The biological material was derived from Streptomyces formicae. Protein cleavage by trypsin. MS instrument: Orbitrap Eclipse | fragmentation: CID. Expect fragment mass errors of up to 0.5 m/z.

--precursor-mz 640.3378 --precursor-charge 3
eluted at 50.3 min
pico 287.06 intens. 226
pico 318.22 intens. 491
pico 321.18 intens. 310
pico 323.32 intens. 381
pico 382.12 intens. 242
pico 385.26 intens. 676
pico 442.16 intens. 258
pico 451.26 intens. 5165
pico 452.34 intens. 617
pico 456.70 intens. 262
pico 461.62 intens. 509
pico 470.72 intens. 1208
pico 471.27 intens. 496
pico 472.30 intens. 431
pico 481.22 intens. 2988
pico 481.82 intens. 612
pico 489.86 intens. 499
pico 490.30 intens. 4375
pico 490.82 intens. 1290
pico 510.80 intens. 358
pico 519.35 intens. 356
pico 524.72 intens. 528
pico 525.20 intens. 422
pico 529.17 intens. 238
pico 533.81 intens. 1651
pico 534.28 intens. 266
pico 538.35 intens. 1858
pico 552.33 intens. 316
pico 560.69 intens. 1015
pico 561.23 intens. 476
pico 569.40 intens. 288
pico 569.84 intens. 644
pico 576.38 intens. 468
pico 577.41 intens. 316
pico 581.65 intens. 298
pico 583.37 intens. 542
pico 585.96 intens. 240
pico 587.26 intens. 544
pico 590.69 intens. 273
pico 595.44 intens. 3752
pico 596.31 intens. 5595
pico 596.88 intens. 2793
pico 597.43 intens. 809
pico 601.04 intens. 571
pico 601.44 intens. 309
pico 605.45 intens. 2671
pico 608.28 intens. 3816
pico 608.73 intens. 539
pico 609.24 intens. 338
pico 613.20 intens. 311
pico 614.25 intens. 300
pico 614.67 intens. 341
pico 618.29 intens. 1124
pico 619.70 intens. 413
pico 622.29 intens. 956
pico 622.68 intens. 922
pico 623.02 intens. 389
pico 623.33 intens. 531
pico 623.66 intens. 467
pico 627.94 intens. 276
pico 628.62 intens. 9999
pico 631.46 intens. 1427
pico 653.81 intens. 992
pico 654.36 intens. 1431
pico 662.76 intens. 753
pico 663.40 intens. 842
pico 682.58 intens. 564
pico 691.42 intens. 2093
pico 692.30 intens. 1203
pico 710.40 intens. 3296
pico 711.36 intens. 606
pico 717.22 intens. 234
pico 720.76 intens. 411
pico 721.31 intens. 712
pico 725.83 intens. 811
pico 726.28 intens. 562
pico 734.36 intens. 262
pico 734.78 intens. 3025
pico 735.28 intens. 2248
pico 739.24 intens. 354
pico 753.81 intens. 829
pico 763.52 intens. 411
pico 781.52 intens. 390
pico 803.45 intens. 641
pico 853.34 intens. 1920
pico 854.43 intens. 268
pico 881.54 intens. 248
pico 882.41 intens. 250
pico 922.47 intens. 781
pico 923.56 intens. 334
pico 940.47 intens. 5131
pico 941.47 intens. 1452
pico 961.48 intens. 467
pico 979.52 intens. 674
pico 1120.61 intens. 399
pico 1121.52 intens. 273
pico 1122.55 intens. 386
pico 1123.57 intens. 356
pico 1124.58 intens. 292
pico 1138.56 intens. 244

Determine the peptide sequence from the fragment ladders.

Precursor m/z = 640.3378, charge = 3+, neutral mass = 1917.992 Da.

y ladder from the C-terminus, baseline water + proton = 19.018:
y1 451.26: +432.24 = K(+304.21)
y2 538.35: +87.09 = S
y3 595.44: +57.09 = G
y4 710.40: +114.96 = D
y5 781.52: +71.12 = A
y6 882.41: +100.89 = T
y7 979.52: +97.11 = P
Subtract the last y ion from the whole peptide (MH+): 939.48 = a gap that this step does not resolve

b-ion series, N-terminus onward, starting at 1.007 (a proton):
b(n) 576.38: +575.37 = possibly D + R, after taking off the terminal +304.21
b(n) 853.34: +276.96 = possibly N + Y
b(n) 940.47: +87.13 = S
b(n) 1138.56: +198.09 = possibly P + T, or V + V

From these steps alone: <gap 575.37><gap 276.96>SPTADGSK(tmtpro).

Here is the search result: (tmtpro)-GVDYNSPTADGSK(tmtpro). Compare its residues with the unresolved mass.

(tmtpro)-GVD weighs 575.324, for the gap of 575.37.
YN weighs 277.106, for the gap of 276.96.
Total: 1917.993 Da calculated, 1917.992 Da from the precursor.

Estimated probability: 0.99
What each peak is: 451.26 = y1+, 538.35 = y2+, 595.44 = y3+, 710.40 = y4+, 781.52 = y5+, 882.41 = y6+, 979.52 = y7+, 490.30 = y7++, 533.81 = y8++, 576.38 = b3+, 853.34 = b5+, 940.47 = b6+, 470.72 = b6++, 1138.56 = b8+, 605.45 = b9++, 691.42 = b11++, 734.78 = b12++, 481.22 = y7-H2O++, 560.69 = b8-H2O++, 596.31 = b9-H2O++, 653.81 = b10-H2O++, 725.83 = b12-H2O++, 452.34 = y1+ isotope, 854.43 = b5+ isotope, 941.47 = b6+ isotope